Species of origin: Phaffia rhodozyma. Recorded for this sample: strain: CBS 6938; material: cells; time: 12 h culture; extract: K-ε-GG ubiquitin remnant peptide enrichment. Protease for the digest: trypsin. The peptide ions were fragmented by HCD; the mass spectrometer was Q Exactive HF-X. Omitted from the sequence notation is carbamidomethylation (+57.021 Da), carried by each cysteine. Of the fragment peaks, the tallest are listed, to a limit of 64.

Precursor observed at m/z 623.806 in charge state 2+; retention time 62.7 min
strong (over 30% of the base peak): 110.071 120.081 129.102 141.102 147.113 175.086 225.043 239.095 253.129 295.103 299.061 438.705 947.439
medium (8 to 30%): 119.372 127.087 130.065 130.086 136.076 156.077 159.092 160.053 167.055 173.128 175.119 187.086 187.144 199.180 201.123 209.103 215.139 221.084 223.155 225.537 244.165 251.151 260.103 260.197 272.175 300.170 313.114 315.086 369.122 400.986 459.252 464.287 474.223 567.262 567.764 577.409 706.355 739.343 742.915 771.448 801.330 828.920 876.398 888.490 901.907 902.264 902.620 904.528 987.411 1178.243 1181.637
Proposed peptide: LWAHCDGFLK (very high)
Modified residues: only the fixed ones
Formula: C58H83N15O14S
Intensity explained: 36%
Cleavages seen: 7 of 9
Organism: Phaffia rhodozyma
Precursor neutral mass: 1245.597 Da
Peaks accounted for: 147.11: y1, 260.20: y2, 464.29: y4, 739.34: y6, 876.40: y7, 438.71: y7++, 947.44: y8, 474.22: y8++, 567.26: y9++, 300.17: b2, 987.41: b8, 129.10: y1-H2O, 130.09: y1-NH3, 272.18: a2, 110.07: imm. H, 120.08: imm. F, 159.09: imm. W, 567.76: y9++ isotope